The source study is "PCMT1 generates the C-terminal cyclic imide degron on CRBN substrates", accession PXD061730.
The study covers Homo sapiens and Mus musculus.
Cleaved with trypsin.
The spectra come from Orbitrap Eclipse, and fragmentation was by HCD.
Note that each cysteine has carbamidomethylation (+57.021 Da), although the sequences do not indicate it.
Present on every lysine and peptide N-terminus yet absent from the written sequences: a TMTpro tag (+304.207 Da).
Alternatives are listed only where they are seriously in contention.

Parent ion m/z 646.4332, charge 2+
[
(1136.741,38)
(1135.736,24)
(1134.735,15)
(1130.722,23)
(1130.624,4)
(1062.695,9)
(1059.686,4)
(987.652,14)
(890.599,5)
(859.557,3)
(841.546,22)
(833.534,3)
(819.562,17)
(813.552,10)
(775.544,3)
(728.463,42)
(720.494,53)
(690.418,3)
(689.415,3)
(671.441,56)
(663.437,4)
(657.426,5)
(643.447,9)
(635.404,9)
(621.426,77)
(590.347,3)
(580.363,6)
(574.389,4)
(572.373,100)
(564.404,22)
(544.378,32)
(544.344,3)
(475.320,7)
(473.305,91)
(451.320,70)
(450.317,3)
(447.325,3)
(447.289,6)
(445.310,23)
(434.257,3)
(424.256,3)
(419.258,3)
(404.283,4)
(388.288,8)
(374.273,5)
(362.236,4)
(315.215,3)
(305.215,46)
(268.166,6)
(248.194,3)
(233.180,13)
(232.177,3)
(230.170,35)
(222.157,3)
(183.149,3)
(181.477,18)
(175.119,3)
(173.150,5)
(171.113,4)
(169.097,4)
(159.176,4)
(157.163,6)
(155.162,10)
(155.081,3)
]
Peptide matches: {"PAVVGIK": "99%"}
Chemical formula: C48[13C]14H108N10[15N]4O14
Calculated monoisotopic mass: 1290.8521 Da
Mass error: -0.2 ppm
Share of listed intensity explained: 66%
Cleavages seen: 6 of 6
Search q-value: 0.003
Explained peaks: 171.113 int. AV; 305.215 intact tag; 374.273 a1; 445.310 a2; 451.320 y1; 473.305 b2; 544.378 a3; 564.404 y2; 572.373 b3; 621.426 y3; 643.447 a4; 671.441 b4; 720.494 y4; 728.463 b5; 813.552 a6; 819.562 y5; 841.546 b6; 890.599 y6